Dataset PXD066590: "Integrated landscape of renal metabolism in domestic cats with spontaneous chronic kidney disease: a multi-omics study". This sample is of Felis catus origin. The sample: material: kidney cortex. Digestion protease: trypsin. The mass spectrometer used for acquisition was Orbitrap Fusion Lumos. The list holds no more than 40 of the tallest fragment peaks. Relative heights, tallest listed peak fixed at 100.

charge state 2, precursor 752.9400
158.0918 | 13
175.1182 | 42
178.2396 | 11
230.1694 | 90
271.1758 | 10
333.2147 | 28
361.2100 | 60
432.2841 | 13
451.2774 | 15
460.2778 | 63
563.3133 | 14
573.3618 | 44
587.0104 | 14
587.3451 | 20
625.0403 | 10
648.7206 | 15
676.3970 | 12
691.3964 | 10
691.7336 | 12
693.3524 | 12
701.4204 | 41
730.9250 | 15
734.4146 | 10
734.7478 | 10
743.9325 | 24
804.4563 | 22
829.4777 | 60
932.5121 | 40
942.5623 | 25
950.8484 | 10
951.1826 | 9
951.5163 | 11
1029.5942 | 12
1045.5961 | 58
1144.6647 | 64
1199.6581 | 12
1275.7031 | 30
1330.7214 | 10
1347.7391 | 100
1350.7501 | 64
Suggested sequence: (tmt)-MVLQQISTSLR
Reliability: 99%
Competing matches: nothing close
PTMs: a TMT 6/10/11-plex tag on the N-terminus | Cleavages seen: 8 of 10 | Neutral mass: 1503.865 Da | Stretches of unproven order: T8-L10
Ion assignments: y1 = 175.1182; y5 = 563.3133; y6 = 676.3970; y7 = 804.4563; y8 = 932.5121; y9 = 1045.5961; y10 = 1144.6647; b1 = 361.2100; b2 = 460.2778; b3 = 573.3618; b4 = 701.4204; b5 = 829.4777; b6 = 942.5623; b7 = 1029.5942; y1-NH3 = 158.0918; y2-NH3 = 271.1758; b9-H2O = 1199.6581; a1 = 333.2147; a2 = 432.2841; prec-H2O²⁺ = 743.9325; cleaved tag = 230.1694